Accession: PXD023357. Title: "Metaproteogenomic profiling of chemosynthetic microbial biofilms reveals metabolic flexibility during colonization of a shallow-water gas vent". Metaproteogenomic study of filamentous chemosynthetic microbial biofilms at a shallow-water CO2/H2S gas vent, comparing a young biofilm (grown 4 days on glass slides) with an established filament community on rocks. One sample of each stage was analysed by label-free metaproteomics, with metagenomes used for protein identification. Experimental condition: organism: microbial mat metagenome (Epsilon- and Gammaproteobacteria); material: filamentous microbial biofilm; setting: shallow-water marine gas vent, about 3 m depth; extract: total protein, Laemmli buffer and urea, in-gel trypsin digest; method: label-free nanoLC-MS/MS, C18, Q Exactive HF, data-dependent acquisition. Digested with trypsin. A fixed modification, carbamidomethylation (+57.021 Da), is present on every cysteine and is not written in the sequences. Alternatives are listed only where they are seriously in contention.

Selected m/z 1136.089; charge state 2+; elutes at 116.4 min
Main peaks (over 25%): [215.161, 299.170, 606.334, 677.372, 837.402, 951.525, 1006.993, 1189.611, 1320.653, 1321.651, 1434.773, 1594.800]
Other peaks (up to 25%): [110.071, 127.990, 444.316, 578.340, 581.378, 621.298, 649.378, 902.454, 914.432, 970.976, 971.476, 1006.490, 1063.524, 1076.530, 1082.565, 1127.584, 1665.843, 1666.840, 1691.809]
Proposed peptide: INAVAHACPAALMPGSEHLALK
Est. probability: 99%
Mods: only the fixed ones
Molecular formula: C99H163N29O28S2
Theoretical neutral mass: 2270.1664 Da
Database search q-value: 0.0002
Measured neutral mass: 2270.163 Da
Order not fixed by the main ion series: I1-A3, V4-H6, P9-A11, P14-E17, L21-K22
Peak assignments: immonium H (110.071) | b3 (299.170) | y4 (444.316) | a6 (578.340) | y5 (581.378) | b6 (606.334) | internal PGSEHL (621.298) | a7 (649.378) | b7 (677.372) | b8 (837.402) | b18^2 (914.432) | y9 (951.525) | b19^2 (970.976) | b19^2 13C (971.476) | b20^2 (1006.490) | b20^2 13C (1006.993) | b11 (1076.530) | y10 (1082.565) | prec-17^2 (1127.584) | b12 (1189.611) | b13 (1320.653) | b13 13C (1321.651) | y14 (1434.773) | y15 (1594.800) | y16 (1665.843) | y16 13C (1666.840)